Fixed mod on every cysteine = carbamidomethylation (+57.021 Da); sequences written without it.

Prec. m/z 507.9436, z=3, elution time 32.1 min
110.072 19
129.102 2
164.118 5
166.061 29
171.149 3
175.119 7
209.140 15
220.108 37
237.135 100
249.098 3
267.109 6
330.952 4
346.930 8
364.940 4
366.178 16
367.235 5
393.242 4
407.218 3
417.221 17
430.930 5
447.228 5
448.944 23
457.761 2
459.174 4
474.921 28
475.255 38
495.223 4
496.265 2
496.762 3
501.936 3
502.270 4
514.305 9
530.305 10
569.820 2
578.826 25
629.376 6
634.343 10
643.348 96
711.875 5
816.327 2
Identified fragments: 237.14 is b2, 643.35 is y11^2, 475.26 is y12^3 iso1, 474.92 is y12^3, 578.83 is y10^2, 110.07 is immonium H, 417.22 is y4, 366.18 is b3, 209.14 is a2, 634.34 is y11-H2O^2, 530.31 is y5, 514.31 is y9^2, 175.12 is y1, 629.38 is y6, 267.11 is internal HE, 711.88 is y12^2, 447.23 is b7^2, 495.22 is b4, 502.27 is parent-NH3^3, 393.24 is y7^2, 501.94 is parent-H2O^3, 496.76 is b8^2, 249.10 is internal HE-H2O, 457.76 is y8^2, 569.82 is y10-H2O^2
Peptide: VHEEIERVIGANR
Certainty: 0.99
Modified residues: none; Calculated mass: 1520.8059 Da; Precursor error: +2.0 ppm; Bonds covered: 10 of 12; Organism: Homo sapiens

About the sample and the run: The sample was sourced from Homo sapiens. Protease: trypsin. Precursor fragmentation: HCD.